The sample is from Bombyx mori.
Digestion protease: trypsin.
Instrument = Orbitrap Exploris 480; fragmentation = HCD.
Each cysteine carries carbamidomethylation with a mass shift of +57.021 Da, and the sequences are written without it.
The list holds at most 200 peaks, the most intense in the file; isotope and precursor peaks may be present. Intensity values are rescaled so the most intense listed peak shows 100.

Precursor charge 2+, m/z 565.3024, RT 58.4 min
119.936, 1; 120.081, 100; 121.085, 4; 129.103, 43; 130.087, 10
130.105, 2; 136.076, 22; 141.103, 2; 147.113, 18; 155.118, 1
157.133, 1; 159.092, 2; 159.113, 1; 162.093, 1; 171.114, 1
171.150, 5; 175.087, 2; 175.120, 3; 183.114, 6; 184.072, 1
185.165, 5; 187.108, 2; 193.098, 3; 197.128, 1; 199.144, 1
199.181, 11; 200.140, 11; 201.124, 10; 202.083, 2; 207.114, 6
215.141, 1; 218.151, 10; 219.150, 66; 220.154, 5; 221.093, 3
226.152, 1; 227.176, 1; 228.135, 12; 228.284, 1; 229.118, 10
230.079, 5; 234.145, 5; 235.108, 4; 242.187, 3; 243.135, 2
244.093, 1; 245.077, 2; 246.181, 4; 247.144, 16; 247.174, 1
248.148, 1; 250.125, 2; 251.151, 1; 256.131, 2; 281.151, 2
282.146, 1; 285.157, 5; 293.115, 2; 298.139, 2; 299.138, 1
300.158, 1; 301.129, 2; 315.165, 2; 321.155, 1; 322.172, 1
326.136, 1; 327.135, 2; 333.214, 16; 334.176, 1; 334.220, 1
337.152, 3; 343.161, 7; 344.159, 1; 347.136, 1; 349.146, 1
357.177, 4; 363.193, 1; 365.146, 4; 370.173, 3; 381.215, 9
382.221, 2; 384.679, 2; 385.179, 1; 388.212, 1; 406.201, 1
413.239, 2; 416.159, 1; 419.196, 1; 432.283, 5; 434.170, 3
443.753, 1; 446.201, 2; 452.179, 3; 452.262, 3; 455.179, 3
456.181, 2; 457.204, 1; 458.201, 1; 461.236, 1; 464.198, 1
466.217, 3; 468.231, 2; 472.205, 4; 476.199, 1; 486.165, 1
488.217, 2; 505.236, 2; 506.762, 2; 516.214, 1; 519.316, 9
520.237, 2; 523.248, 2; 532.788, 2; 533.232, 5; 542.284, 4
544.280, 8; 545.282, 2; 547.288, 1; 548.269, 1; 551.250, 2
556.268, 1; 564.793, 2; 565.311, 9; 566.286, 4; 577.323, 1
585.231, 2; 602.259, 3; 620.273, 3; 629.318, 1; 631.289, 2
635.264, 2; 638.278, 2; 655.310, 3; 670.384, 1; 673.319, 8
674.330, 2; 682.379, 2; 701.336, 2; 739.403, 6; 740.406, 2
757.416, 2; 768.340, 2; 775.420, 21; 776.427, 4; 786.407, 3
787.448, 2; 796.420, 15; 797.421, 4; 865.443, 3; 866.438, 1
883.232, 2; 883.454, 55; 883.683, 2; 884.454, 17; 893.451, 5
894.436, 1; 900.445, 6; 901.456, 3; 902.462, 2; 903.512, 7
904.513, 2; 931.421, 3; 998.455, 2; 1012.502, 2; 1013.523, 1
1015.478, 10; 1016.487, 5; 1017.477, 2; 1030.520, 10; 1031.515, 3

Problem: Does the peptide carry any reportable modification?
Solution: No, nothing to report.

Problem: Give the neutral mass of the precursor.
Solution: In daltons, 1128.590, from (m/z − 1.00728) × 2.

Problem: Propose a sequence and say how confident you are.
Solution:
- VFSGGYSVSVK, probability 90%

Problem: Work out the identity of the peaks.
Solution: imm. F 120.081, imm. F 13C 121.085, y1-H2O 129.103, y1-NH3 130.087, y1-H2O 13C 130.105, imm. Y 136.076, y1 147.113, internal SV-CO 159.113, internal SGG-H2O 184.072, internal SV 187.108, internal GY-CO 193.098, internal SGG 202.083, internal FS-CO 207.114, a2 219.150, a2 13C 220.154, internal GY 221.093, internal FS 235.108, y2 246.181, b2 247.144, b2 13C 248.148, y3 333.214, b3 334.176, y3 13C 334.220, internal SGGY 365.146, y4 432.283, y10-H2O++ 506.762, y5 519.316, y6 682.379, y7 739.403, y7 13C 740.406, y8 796.420, y8 13C 797.421, y9-H2O 865.443, y9 883.454, y9 13C 884.454, y10 1030.520, y10 13C 1031.515
Probable co-eluting peptide: IDNLEYYAK (2+, m/z 564.78): y2 218.151, b2 229.118, b3 343.161, y3 381.215, y4 544.280, y5 673.319, y6 786.407, y7 900.445, y8 1015.478